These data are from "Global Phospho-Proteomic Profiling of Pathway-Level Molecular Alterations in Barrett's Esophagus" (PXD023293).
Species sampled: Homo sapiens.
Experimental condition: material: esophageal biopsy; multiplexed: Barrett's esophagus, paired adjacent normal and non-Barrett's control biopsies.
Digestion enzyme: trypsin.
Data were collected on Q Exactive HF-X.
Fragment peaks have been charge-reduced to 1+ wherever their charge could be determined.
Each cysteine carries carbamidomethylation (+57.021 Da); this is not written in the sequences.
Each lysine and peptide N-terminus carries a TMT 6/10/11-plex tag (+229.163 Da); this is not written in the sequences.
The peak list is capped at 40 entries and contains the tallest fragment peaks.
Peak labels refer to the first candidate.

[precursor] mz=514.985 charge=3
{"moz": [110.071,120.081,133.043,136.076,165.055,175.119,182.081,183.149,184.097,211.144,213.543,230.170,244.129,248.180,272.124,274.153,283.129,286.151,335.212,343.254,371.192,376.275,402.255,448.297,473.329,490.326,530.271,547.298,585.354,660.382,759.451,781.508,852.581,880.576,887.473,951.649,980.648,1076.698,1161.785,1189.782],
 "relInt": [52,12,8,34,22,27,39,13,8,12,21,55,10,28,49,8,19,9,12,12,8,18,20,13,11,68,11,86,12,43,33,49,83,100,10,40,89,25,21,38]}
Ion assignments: 182.08 = y1 +Y | 283.13 = y2 +T | 781.51 = b3 +KHG | 880.58 = b4 +V | 490.33 = b5^2+ +V | 1076.70 = b6 +P | 1189.78 = b7 +L | 852.58 = a4 | 1161.79 = a7 | 110.07 = imm. H | 136.08 = imm. Y | 230.17 = intact tag
Candidate: KHGVVPLATY
Conf.: secure
Modified residues: only the fixed ones | Chemical formula: C67[13C]8H121N15[15N]2O17 | Calculated monoisotopic mass: 1541.9335 Da | From protein: Large ribosomal subunit protein eL21 (RPL21, P46778) | Organism: Homo sapiens | Measured neutral mass: 1541.933 Da | Termini: one end was not made by the enzyme